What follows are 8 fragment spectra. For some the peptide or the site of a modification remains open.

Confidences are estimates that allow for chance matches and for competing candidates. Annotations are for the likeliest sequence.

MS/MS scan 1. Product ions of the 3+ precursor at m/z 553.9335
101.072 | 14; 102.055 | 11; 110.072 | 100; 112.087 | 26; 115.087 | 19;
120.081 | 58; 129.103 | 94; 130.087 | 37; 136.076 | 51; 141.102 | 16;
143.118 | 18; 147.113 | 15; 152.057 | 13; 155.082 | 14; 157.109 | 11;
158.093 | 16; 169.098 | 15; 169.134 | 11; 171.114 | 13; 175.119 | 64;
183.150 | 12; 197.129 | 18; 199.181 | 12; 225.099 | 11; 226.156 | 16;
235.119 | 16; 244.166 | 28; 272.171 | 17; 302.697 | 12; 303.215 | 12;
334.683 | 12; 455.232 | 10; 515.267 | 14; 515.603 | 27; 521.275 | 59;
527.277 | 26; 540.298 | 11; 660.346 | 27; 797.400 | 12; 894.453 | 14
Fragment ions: 175.119 (y1 +R) | 660.346 (y6) | 797.400 (y7 +H) | 894.453 (y8 +P) | 157.109 (b2^2 +RR) | 158.093 (y1-NH3) | 334.683 (b6-H3PO4^2) | 521.275 (parent-H3PO4^3) | 101.072 (immonium Q) | 110.072 (immonium H) | 112.087 (immonium R-NH3)
Peptide: RRGSQT[+79.9663]PHATQNAR 0.75 / RRGS[+79.9663]QTPHATQNAR 0.10
From protein: Nuclear pore protein (NCU01702, Q7RVQ2)

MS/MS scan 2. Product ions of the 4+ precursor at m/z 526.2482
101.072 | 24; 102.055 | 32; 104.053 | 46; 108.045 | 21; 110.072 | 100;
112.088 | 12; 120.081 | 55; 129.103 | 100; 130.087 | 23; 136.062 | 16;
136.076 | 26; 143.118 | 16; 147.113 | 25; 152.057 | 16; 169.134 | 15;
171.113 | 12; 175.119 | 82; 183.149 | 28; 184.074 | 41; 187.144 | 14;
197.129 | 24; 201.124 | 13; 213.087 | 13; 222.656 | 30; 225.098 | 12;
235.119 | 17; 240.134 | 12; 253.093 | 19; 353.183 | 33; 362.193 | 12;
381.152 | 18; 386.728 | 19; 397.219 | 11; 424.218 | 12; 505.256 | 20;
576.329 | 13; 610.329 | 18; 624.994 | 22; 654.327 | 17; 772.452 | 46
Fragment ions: 175.119 (y1 +R) | 222.656 (y3^2 +LR) | 397.219 (y6^2 +FSD) | 505.256 (y8^2 +SE) | 610.329 (y10^2 +PL) | 102.055 (immonium E) | 104.053 (immonium M) | 112.088 (immonium R-NH3) | 120.081 (immonium F)
Peptide: MPTRTES[+79.9663]PLSEFSDLRR 0.70 / MPTRT[+79.9663]ESPLSEFSDLRR 0.10 / MPT[+79.9663]RTESPLSEFSDLRR 0.10
From protein: non-specific serine/threonine protein kinase (stk-12, Q7S2I4)

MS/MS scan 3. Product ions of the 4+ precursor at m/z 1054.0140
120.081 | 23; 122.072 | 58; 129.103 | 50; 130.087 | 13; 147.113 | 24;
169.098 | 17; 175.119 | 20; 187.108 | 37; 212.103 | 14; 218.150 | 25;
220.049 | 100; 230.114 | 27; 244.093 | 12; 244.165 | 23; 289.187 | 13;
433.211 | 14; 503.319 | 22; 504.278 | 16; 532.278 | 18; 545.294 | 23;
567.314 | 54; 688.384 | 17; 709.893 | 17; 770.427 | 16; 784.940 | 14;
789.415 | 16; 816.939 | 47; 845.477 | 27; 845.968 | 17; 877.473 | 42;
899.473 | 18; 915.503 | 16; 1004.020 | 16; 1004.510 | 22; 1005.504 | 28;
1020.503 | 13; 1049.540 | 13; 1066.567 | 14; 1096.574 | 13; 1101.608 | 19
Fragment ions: 147.113 (y1 +K) | 218.150 (y2 +A) | 289.187 (y3 +A) | 1005.504 (y28^3) | 129.103 (y1-H2O) | 130.087 (y1-NH3) | 187.108 (a2)
Peptide: VDEPPPTSHTHDVDGHMMQGDVDLVGMDVLIRSRVSAAK isolated at M+1 0.20 / KLEAATNNLTLNEAQTLPPSPHETGVVAS[+79.9663]PINIS[+79.9663]PVDSK 0.15 / KLEAATNNLTLNEAQTLPPS[+79.9663]PHETGVVASPINIS[+79.9663]PVDSK 0.10 / KLEAAT[+79.9663]NNLTLNEAQTLPPSPHETGVVASPINIS[+79.9663]PVDSK 0.10 / something else 0.45

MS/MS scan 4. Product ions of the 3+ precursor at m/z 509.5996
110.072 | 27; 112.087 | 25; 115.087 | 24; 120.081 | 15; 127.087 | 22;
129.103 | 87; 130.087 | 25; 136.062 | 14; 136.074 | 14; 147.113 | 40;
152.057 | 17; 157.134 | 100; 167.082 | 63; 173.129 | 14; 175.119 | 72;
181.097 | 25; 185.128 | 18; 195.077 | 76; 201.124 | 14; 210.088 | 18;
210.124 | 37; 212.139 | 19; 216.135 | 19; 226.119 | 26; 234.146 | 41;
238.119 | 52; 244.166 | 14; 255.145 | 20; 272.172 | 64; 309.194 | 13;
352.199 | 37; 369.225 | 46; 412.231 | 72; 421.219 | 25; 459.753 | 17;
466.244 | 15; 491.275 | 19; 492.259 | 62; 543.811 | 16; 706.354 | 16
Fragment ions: 147.113 (y1 +K) | 234.146 (y2 +S) | 185.128 (b2 +AL) | 129.103 (y1-H2O) | 130.087 (y1-NH3) | 216.135 (y2-H2O) | 543.811 (y11-H3PO4^2) | 492.259 (b11-H3PO4^2) | 157.134 (a2)
Peptide: ALGTS[+79.9663]PSKATSVISK 0.30 / ALGTSPSKAT[+79.9663]SVISK 0.30 / ALGTSPSKATS[+79.9663]VISK 0.20 / ALGTSPS[+79.9663]KATSVISK 0.05
From protein: Serine/threonine-protein kinase apg-1 (apg-1, Q7RX99)

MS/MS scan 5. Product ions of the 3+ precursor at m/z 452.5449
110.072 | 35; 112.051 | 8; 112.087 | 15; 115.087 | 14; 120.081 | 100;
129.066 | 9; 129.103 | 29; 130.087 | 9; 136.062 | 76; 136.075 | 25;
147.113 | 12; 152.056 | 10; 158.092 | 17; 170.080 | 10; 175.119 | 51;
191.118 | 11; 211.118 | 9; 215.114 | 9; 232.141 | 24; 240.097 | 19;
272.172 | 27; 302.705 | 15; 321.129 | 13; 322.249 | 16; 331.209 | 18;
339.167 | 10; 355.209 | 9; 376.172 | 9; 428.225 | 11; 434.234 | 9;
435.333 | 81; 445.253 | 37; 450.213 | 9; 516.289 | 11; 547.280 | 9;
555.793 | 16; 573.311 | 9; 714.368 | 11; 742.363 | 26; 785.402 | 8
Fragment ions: 175.119 (y1 +R) | 232.141 (y2 +G) | 331.209 (y3 +V) | 445.253 (y4 +N) | 516.289 (y5 +A) | 573.311 (y6 +G) | 158.092 (y1-NH3) | 215.114 (y2-NH3) | 428.225 (y4-NH3) | 555.793 (y12-H3PO4^2) | 742.363 (b8-H3PO4) | 191.118 (a2) | 129.066 (GA internal) | 112.087 (immonium R-NH3) | 120.081 (immonium F)
Peptide: FARPGS[+79.9663]SGANVGR 0.50 / FARPGSS[+79.9663]GANVGR 0.50
From protein: Nuclear protein bimA (NCU00213, Q7RXL4)

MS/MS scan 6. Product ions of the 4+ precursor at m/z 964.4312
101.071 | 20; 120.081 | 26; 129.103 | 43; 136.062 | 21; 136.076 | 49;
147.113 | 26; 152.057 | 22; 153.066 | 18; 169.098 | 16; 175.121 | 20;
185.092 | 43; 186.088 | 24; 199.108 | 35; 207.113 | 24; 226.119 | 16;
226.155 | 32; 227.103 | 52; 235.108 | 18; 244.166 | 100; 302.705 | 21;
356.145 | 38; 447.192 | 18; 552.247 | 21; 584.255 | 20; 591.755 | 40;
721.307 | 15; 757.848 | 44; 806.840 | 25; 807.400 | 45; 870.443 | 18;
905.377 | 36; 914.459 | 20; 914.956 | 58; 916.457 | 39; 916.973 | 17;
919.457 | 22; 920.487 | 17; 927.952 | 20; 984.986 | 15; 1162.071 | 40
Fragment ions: 147.113 (y1 +K) | 244.166 (y2 +P) | 235.108 (b2 +YA) | 129.103 (y1-H2O) | 226.155 (y2-H2O) | 870.443 (y18-H3PO4^2) | 927.952 (y19-H3PO4^2) | 1162.071 (y23-H3PO4^2) | 207.113 (a2) | 356.145 (PEE internal) | 584.255 (PEELD internal) | 101.071 (immonium Q) | 136.076 (immonium Y)
Peptide: YAPPNNEGGSTGSTTPEELDNTAAAASGRLS[+79.9663]EEAGQPK 0.35 / YAPPNNEGGSTGSTTPEELDNTAAAAS[+79.9663]GRLSEEAGQPK 0.15 / YAPPNNEGGSTGSTTPEELDNT[+79.9663]AAAASGRLSEEAGQPK 0.10 / something else 0.40

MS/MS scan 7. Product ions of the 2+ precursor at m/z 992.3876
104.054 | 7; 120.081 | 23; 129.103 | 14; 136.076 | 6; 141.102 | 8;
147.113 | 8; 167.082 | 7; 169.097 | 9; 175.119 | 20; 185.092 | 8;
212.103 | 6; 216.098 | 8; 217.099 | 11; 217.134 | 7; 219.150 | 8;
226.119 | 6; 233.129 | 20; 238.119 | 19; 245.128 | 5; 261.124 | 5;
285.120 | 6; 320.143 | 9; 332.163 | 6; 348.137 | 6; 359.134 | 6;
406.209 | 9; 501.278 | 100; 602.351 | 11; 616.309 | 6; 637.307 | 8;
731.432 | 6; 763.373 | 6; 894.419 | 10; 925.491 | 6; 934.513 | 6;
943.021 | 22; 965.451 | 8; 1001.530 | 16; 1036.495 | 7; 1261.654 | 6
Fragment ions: 175.119 (y1 +R) | 501.278 (y5) | 616.309 (y6 +D) | 763.373 (y7 +F) | 894.419 (y8 +M) | 965.451 (y9 +A) | 1036.495 (y10 +A) | 348.137 (b3-H2O) | 167.082 (PS-H2O internal) | 185.092 (PS internal) | 104.054 (immonium M) | 120.081 (immonium F)
Peptide: MSFNT[+79.9663]GDDAAMFDPSAAR 0.60 / MS[+79.9663]FNTGDDAAMFDPSAAR 0.30
From protein: Rho guanyl nucleotide exchange factor (rgf3, V5IQ08)

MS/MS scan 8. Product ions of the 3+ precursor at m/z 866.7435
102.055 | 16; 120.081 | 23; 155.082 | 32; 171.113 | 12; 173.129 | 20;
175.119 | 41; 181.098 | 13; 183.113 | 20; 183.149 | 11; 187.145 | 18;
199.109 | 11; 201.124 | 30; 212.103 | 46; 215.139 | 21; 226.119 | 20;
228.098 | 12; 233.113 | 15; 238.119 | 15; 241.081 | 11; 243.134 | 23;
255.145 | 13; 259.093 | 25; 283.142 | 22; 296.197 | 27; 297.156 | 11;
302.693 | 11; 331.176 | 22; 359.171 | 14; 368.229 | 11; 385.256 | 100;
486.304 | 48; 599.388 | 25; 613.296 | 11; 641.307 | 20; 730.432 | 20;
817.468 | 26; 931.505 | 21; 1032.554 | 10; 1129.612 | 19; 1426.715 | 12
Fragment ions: 175.119 (y1 +R) | 385.256 (y3 +PI) | 486.304 (y4 +T) | 599.388 (y5 +L) | 730.432 (y6 +M) | 817.468 (y7 +S) | 931.505 (y8 +N) | 1032.554 (y9 +T) | 1129.612 (y10 +P) | 201.124 (b2 +VT) | 368.229 (y3-NH3) | 1426.715 (y14-H3PO4) | 183.113 (b2-H2O) | 296.197 (b3-H2O) | 641.307 (b6-H2O) | 173.129 (a2) | 171.113 (AV internal) | 181.098 (PT-H2O internal) | 187.145 (TI-CO internal) | 199.109 (PT internal) | 215.139 (TI internal) | 241.081 (EE-H2O internal) | 243.134 (IE internal) | 259.093 (EE internal) | 102.055 (immonium E)
Peptide: VTIEESASSAVNGGS[+79.9663]PTNSMLTPIR 0.85 / something else 0.15
Explained intensity: 69% | From protein: Mevalonate kinase (NCU03633, Q1K7Q1) | Order not fixed by the main ion series: V1-T2, I3-S15, P23-I24

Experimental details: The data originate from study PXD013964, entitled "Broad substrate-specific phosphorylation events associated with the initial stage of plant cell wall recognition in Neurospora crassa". Species of origin: Neurospora crassa. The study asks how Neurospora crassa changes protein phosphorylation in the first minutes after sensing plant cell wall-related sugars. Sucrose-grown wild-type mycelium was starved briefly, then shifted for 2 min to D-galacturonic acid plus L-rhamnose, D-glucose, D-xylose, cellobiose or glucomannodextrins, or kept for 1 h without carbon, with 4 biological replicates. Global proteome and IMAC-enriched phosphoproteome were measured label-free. Mycelia lysed, reduced, alkylated, trypsin digested, C18 desalted; 200 µg peptides enriched for phosphopeptides by Fe3+-NTA IMAC; label-free LC-MS/MS on Q Exactive (HF) for global and phospho-proteome. The enzyme used for digestion was trypsin.